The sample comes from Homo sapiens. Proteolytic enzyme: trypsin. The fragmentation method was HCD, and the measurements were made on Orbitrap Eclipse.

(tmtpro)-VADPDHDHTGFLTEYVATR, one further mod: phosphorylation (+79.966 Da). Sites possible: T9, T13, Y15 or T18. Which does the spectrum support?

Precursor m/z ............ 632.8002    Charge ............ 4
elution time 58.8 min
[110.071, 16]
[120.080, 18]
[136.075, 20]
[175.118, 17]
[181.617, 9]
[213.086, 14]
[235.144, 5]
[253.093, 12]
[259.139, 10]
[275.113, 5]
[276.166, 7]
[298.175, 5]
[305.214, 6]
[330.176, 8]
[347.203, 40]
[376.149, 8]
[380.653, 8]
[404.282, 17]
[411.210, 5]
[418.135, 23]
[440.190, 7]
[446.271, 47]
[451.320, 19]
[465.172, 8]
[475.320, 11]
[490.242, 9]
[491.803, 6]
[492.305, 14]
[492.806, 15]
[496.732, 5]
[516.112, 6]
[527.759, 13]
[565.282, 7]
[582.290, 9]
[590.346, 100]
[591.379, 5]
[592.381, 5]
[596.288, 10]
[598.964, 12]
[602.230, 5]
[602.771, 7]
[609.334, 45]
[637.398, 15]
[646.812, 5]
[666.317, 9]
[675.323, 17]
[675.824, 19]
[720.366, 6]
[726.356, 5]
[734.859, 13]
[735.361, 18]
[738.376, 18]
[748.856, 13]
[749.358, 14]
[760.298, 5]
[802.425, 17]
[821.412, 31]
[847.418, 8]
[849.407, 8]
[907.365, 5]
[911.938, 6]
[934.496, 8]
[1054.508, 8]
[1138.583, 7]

Site assignment: T13 ((tmtpro)-VADPDHDHTGFLT(ph)EYVATR). A fit to y5 at 609.334 and y6 at 738.376 is obtained with T13 and not with Y15. ion(s): b9++ at 646.812, b10++ at 675.323 and b11++ at 748.856 | fits: T13 | does not fit: T9. Modification at T13 explains y3 at 347.203, y4 at 446.271 and y5 at 609.334; modification at T18 does not.

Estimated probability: 99%
Annotation: y1 = 175.118 | y2 = 276.166 | y3 = 347.203 | y4 = 446.271 | y5 = 609.334 | y6 = 738.376 | b1 = 404.282 | b2 = 475.320 | b3 = 590.346 | b5 = 802.425 | b7 = 1054.508 | b7++ = 527.759 | b8++ = 596.288 | b9++ = 646.812 | b10++ = 675.323 | b11++ = 748.856 | y2-NH3 = 259.139 | y3-NH3 = 330.176 | y6-H2O = 720.366 | y7-H3PO4 = 821.412 | y7-H3PO4++ = 411.210 | y8-H3PO4 = 934.496 | y10-H3PO4 = 1138.583 | b10-H2O++ = 666.317 | internal DP = 213.086 | internal DH = 253.093 | internal DPDH = 465.172 | internal PDHDH = 602.230 | immonium H = 110.071 | immonium F = 120.080 | immonium Y = 136.075 | cleaved tag = 305.214 | b10++ isotope = 675.824 | b11++ isotope = 749.358